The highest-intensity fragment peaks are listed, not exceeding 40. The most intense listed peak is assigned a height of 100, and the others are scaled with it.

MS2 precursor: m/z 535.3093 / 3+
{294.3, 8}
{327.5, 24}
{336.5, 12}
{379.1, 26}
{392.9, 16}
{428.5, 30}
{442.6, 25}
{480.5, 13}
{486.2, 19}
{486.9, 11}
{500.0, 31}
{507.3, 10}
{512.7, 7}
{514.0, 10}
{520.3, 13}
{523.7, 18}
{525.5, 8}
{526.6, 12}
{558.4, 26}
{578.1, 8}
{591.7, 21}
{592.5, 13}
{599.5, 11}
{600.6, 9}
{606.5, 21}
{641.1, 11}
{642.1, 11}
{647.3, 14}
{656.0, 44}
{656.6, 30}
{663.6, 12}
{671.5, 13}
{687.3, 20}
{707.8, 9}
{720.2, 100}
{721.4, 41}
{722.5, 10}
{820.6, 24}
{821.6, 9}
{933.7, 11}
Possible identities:
- RDASKILVDALQKF, 99%
Chemical formula: C72H122N20O21; Monoisotopic mass: 1602.9093 Da; Bonds covered: 7 of 13; Residues the ladder does not order: R1-K5, A10-Q12
Peak labels:
{294.3, 8} y2+
{327.5, 24} ?
{336.5, 12} b6++
{379.1, 26} ?
{392.9, 16} b7++
{428.5, 30} ?
{442.6, 25} b8++
{480.5, 13} ?
{486.2, 19} ?
{486.9, 11} ?
{500.0, 31} b9++
{507.3, 10} ?
{512.7, 7} ?
{514.0, 10} ?
{520.3, 13} ?
{523.7, 18} ?
{525.5, 8} ?
{526.6, 12} b10-H2O++
{558.4, 26} b5+
{578.1, 8} ?
{591.7, 21} ?
{592.5, 13} ?
{599.5, 11} ?
{600.6, 9} ?
{606.5, 21} y5+
{641.1, 11} ?
{642.1, 11} ?
{647.3, 14} ?
{656.0, 44} b12++
{656.6, 30} ?
{663.6, 12} ?
{671.5, 13} b6+
{687.3, 20} ?
{707.8, 9} ?
{720.2, 100} b13++
{721.4, 41} ?
{722.5, 10} ?
{820.6, 24} y7+
{821.6, 9} y7+ 13C
{933.7, 11} y8+

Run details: Source species: Homo sapiens. Experimental condition: strain: Expi293F; material: purified protein from PI-PLC-released cell supernatant; genotype: transient expression of HA-NTNG2; extract: HA affinity purification, in-gel chymotrypsin digest. Peptides were produced with chymotrypsin as the protease. Instrument of acquisition: LTQ Orbitrap Velos. Fragments were measured at unit resolution, so match them within 0.5 m/z.